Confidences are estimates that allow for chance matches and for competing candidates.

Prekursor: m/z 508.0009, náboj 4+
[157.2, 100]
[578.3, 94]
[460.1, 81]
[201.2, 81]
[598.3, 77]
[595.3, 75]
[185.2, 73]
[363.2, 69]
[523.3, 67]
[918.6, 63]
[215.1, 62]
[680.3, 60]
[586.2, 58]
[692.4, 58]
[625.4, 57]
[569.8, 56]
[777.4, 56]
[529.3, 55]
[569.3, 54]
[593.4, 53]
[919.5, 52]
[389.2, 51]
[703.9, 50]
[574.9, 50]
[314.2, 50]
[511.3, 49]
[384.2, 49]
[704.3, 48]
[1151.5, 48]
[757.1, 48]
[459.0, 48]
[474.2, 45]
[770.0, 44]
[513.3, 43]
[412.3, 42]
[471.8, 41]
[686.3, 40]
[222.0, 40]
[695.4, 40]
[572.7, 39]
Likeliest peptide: LAEIAAAHTYSEM[+15.9949]NHAVGK (fairly confident, 90%)
Mods: oxidation on M13
Chemical formula: C87H137N25O29S
Theoretical neutral mass: 2027.9735 Da
Error: +0.5 ppm
Explained intensity: 27%
Cleavages seen: 8 of 18
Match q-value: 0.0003
Protein match: Alcohol dehydrogenase, zinc-binding (Tery_2910, Q110J6)
Neutral mass: 2027.974 Da
Order taken from the database: L1-A2, I4-A6, Y10-M13, H15-K19
What each peak is:
| m/z | ion |
|---|---|
| 157.2 | a2 |
| 185.2 | b2 |
| 314.2 | b3 |
| 389.2 | b8^2+ |
| 511.3 | y5 |
| 569.3 | b6 |
| 572.7 | y16^3+ |
| 625.4 | y6 |
| 695.4 | y12^2+ |
| 777.4 | b8 |
| 1151.5 | y10 |

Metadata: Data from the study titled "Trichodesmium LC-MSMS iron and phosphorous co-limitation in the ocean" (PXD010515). The origin of the sample is Trichodesmium erythraeum IMS101. Experimental condition: strain: IMS101. The protease used was trypsin. The peptides were measured on Orbitrap Fusion. Fragment masses are of low resolution, good to about 0.5 m/z.